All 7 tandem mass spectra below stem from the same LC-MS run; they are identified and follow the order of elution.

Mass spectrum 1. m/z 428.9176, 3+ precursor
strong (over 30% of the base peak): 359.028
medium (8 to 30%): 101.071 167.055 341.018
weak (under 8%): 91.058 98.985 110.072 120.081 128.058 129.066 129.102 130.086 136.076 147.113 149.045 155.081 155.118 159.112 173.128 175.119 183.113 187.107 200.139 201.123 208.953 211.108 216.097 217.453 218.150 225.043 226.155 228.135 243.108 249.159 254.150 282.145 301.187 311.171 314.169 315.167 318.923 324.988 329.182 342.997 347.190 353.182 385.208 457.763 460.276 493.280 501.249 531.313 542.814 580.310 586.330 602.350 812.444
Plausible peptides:
* LSVAAQEAARLR [fairly confident, 90%]
Order not fixed by the main ion series: A5-L11
Peak labels: 175.12 y1; 457.76 y8++; 493.28 y9++; 542.81 y10++; 586.33 y11++; 201.12 b2; 183.11 b2-H2O; 173.13 a2; 101.07 immonium Q

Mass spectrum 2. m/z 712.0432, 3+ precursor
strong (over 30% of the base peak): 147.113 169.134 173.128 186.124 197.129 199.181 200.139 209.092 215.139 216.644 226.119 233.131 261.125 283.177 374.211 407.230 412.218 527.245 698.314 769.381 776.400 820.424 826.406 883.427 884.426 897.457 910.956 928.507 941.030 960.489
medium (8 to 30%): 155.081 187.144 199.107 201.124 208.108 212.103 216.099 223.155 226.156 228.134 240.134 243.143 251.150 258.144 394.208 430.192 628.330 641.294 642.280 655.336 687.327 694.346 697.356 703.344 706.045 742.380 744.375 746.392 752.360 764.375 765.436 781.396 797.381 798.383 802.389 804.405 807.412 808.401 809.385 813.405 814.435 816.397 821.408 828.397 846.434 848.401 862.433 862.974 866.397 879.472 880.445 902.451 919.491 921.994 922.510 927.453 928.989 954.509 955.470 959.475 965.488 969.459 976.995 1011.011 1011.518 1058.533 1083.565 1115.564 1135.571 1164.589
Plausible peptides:
* LTVEEAVRM[Oxidation]GIVGPEFKDK [fairly confident, 90%]
Order not fixed by the main ion series: E5-A6, R8-I11, G13-D18
Peak labels: 147.11 y1; 820.42 y7; 919.49 y8; 746.39 y13++; 846.43 y15++; 910.96 y16++; 960.49 y17++; 1011.01 y18++; 215.14 b2; 742.38 b7; 802.39 y7-H2O; 902.45 y8-NH3; 814.44 y15-CH4SO++; 197.13 b2-H2O; 187.14 a2; 706.05 parent-H2O+++; 1011.52 y18++ M+1

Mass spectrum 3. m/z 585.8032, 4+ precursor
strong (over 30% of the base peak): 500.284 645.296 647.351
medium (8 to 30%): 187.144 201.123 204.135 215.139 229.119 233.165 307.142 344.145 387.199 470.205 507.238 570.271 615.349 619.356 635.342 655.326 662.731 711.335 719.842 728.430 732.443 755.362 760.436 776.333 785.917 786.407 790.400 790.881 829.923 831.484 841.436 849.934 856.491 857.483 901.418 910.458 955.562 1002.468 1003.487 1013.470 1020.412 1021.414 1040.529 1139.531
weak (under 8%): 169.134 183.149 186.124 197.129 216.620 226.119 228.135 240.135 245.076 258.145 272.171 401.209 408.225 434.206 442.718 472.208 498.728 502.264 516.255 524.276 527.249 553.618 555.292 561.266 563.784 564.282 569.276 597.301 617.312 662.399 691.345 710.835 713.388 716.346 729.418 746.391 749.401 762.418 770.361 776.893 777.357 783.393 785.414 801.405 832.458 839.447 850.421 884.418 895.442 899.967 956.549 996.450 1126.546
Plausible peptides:
* RTELFIAAEGIHTGQFVYCGK [confident, 99%]
Order not fixed by the main ion series: R1-E3, G10-I11, G14-Q15, G20-K21
Peak labels: 204.14 y2; 307.14 y3; 470.21 y4; 569.28 y5; 716.35 y6; 901.42 y8; 1002.47 y9; 1139.53 y10; 570.27 y10++; 655.33 y12++; 719.84 y13++; 755.36 y14++; 790.88 y15++; 387.20 b3; 500.28 b4; 647.35 b5; 760.44 b6; 186.12 y2-H2O; 561.27 y10-H2O++; 710.84 y13-H2O++; 711.34 y13-NH3++; 619.36 a5; 732.44 a6; 434.21 int TGQF

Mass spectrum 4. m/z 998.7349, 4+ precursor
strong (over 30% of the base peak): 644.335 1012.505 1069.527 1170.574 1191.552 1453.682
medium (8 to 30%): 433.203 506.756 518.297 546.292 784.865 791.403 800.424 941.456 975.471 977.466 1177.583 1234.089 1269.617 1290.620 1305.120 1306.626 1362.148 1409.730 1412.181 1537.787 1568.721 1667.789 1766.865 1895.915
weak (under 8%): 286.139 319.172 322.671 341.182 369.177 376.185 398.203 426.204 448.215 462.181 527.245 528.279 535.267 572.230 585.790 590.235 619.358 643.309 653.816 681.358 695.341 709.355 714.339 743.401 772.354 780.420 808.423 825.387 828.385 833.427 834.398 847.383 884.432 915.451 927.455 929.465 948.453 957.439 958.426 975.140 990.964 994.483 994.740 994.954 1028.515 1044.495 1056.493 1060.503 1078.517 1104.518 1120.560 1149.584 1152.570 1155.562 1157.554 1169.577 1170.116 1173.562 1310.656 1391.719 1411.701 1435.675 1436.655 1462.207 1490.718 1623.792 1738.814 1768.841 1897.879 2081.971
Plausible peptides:
* YLRSVGDGETVEFDVVEGEKGAEAANVTGPDGVPVEGSR [confident, 99%]
Order not fixed by the main ion series: Y1-V5, G6-D7, G8-E9, G18-E19, K20-E23, P34-V35, G37-R39
Peak labels: 319.17 y3; 448.22 y4; 644.34 y6; 322.67 y6++; 743.40 y7; 800.42 y8; 915.45 y9; 1012.51 y10; 506.76 y10++; 1069.53 y11; 535.27 y11++; 1170.57 y12; 585.79 y12++; 619.36 b5; 791.40 b7; 977.47 b9; 1078.52 b10; 1177.58 b11; 1306.63 b12; 653.82 b12++; 1453.68 b13; 1568.72 b14; 784.87 b14++; 1667.79 b15; 834.40 b15++; 1766.87 b16; 1895.92 b17; 948.45 b17++; 2081.97 b19; 1234.09 b23++; 1305.12 b25++; 1362.15 b26++; 941.46 b27+++; 1462.21 b28++; 975.14 b28+++; 1490.72 b29++; 1152.57 y12-H2O; 1104.52 y23-H2O++; 1060.50 b10-H2O; 1435.68 b13-H2O; 1436.66 b13-NH3; 825.39 b15-H2O++; 1149.58 a11; 994.48 parent-NH3++++; 286.14 int VEG; 369.18 int PDGV; 376.19 int VEF; 975.47 b28+++ M+1; 994.74 parent-NH3++++ M+1

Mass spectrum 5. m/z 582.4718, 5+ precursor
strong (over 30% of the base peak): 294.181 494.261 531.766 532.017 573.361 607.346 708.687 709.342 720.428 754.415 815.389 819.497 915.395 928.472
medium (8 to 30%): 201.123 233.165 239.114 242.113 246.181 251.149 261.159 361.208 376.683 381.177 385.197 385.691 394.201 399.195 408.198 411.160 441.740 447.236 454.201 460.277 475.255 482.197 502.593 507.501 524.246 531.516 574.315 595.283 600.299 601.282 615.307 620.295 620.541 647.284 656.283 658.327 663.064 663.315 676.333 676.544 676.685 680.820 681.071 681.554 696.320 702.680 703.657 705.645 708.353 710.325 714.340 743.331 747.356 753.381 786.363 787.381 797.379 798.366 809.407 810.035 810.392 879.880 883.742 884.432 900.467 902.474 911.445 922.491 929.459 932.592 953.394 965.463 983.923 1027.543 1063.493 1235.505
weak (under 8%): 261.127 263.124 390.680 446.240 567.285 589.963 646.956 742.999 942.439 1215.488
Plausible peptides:
* STAGDTHLGGEDFDNRMVNHFIAEFK [fairly confident, 90%]
Order not fixed by the main ion series: S1-A3, G4-L8, G9-D12, F13-D14, N15-N19, A23-E24, F25-K26
Peak labels: 294.18 y2; 494.26 y4; 607.35 y5; 754.42 y6; 446.24 y7++; 753.38 y12++; 502.59 y12+++; 884.43 y14++; 589.96 y14+++; 1063.49 y18++; 883.74 y23+++; 242.11 b3-H2O

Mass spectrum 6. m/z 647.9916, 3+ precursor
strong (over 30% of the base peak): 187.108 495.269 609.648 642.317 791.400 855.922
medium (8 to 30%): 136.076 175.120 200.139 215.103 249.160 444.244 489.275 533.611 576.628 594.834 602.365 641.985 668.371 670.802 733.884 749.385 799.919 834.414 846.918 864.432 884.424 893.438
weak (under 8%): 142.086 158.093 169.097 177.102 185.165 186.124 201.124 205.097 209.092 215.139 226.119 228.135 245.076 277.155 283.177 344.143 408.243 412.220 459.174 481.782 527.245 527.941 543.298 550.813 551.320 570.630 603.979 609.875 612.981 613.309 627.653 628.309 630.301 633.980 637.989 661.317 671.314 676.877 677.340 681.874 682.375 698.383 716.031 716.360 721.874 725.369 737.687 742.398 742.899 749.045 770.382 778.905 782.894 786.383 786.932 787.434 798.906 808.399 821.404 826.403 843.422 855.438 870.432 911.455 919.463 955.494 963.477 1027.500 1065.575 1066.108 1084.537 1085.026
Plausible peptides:
* DVEDMFSRFGRIINSR [confident, 99%]
Order not fixed by the main ion series: F6-R8, G10-R11, I13-S15
Peak labels: 175.12 y1; 489.28 y4; 602.37 y5; 408.24 y7++; 481.78 y8++; 676.88 y11++; 742.40 y12++; 799.92 y13++; 533.61 y13+++; 864.43 y14++; 609.65 y15+++; 215.10 b2; 344.14 b3; 459.17 b4; 670.80 b11++; 884.42 b15++; 158.09 y1-NH3; 551.32 y9-NH3++; 594.83 y10-NH3++; 668.37 y11-NH3++; 733.88 y12-NH3++; 791.40 y13-NH3++; 855.44 y14-H2O++; 855.92 y14-NH3++; 187.11 a2; 641.99 parent-H2O+++; 642.32 parent-NH3+++; 177.10 int FG-CO; 200.14 int IN-CO; 205.10 int FG; 228.14 int IN; 245.08 int ED; 742.90 y12++ M+1

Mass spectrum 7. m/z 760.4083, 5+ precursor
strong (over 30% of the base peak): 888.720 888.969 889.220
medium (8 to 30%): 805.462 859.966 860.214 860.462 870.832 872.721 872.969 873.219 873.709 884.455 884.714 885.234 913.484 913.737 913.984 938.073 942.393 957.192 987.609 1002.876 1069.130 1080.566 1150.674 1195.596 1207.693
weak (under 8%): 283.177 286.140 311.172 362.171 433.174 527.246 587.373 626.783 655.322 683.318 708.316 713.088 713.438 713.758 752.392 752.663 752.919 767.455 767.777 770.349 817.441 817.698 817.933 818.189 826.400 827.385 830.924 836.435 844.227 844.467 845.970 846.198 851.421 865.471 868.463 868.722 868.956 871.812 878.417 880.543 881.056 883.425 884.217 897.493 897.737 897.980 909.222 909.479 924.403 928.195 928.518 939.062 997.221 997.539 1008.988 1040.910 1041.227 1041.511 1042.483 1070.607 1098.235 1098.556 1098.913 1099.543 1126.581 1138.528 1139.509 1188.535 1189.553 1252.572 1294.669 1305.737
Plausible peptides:
* FVDGLM[Oxidation]IHSGDPVNYYVDTAVRHVLLRQGVLGIK [fairly confident, 90%]
Order not fixed by the main ion series: F1-D3, G4-I7, G10-D11, P12-V13, T19-K34
Peak labels: 880.54 y16++; 587.37 y16+++; 938.07 y17++; 987.61 y18++; 1069.13 y19++; 713.09 y19+++; 1150.67 y20++; 767.46 y20+++; 1207.69 y21++; 805.46 y21+++; 1305.74 y23++; 870.83 y23+++; 928.20 y25+++; 957.19 y26+++; 1002.88 y27+++; 362.17 b3; 1188.54 b11

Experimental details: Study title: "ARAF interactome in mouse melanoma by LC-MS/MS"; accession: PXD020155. The biological material was derived from Mus musculus. Experimental condition: strain: NRAS-mutated mouse melanoma cells; material: cultured melanoma cells; medium: HAM F-12 with 10% fetal bovine serum; extract: anti-ARAF immunoprecipitation, on-bead tryptic digest. The sample was digested using trypsin. Run on Q Exactive HF-X, fragmented with HCD.